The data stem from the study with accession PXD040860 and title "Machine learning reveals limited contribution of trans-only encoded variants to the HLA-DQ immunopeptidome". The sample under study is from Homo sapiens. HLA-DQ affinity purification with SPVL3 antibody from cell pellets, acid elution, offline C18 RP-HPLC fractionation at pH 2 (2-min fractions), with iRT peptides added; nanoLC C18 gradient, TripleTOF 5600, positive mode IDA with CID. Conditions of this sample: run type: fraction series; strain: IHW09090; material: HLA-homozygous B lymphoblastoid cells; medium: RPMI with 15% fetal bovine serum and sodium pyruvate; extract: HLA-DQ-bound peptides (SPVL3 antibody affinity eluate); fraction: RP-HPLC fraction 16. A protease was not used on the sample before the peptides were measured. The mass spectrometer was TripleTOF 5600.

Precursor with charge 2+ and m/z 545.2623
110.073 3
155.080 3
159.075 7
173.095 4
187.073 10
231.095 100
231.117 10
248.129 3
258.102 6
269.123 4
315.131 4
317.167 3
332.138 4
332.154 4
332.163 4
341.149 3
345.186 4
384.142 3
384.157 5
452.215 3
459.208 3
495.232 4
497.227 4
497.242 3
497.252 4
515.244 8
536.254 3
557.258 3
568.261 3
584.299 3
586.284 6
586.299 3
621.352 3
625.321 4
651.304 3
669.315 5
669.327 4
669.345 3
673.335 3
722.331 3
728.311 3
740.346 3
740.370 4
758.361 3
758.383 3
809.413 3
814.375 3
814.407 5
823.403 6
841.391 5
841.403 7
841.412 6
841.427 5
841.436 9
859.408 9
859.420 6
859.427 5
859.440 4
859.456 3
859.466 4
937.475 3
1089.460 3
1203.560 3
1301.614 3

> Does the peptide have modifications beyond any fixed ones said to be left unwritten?
No modifications to list.

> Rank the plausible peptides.
DAAGSIATATPD
Match confidence: high, 90%
Other contenders: none

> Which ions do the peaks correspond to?
231.095 y2 | 187.073 b2 | 515.244 b6 | 841.403 b10-H2O | 159.075 a2 | 586.284 b7 | 859.420 b10 | 384.157 b5-H2O | 669.315 b8-H2O | 814.407 y9-H2O | 315.131 b4 | 497.242 b6-H2O | 536.254 parent-H2O^2 | 740.346 b9-H2O | 758.361 b9 | 557.258 y6-H2O

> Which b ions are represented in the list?
b2, b4, b6, b7, b9 and b10.

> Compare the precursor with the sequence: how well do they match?
The deviation from the calculated m/z of 545.2566 is +10.5 ppm.

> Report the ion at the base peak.
What appears at m/z 231.095 is y2, namely the last 2 residues (PD), charge 1+.

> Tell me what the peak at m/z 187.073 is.
m/z 187.073 is due to b2, that is, the first 2 residues (DA), charge 1+.